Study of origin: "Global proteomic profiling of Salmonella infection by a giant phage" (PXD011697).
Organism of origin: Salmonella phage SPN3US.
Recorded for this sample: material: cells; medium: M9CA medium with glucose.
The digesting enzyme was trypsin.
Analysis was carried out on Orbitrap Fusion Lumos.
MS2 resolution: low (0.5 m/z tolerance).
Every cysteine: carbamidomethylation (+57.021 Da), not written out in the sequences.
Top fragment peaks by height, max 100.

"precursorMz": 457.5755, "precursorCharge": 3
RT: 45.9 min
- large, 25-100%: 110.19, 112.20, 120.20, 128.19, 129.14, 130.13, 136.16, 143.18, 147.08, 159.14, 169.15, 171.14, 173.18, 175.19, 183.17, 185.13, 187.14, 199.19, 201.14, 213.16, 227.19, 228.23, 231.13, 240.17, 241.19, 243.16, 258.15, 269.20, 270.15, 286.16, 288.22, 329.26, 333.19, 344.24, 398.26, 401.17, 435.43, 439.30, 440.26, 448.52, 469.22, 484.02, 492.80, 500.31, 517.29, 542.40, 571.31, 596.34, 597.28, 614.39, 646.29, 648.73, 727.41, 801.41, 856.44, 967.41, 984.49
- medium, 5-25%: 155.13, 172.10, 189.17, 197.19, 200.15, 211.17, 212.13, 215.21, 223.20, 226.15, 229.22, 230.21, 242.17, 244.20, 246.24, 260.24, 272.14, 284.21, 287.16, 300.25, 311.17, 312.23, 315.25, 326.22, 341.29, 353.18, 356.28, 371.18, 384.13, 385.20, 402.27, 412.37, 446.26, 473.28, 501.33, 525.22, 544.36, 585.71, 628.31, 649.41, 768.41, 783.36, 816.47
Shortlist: {"VTSVQEMHAQIK": "99%"}
Modifications: none; Elemental formula: C58H99N17O19S; Calculated mass: 1369.7024 Da; Precursor mass error: +1.7 ppm; Explained intensity: 20%; Neutral mass: 1369.705 Da; Order not fixed by the main ion series: V1-T2, H8-Q10
Marked peaks:
ion	m/z
y1-H2O	129.14
a2	173.18
y1	147.08
b2	201.14
y6	727.41
y7	856.44
y5	596.34
y9++	542.40
imm. H	110.19
y8	984.49
y2-NH3 or y6+++	243.16
b3	288.22
y2	260.24
y10++	585.71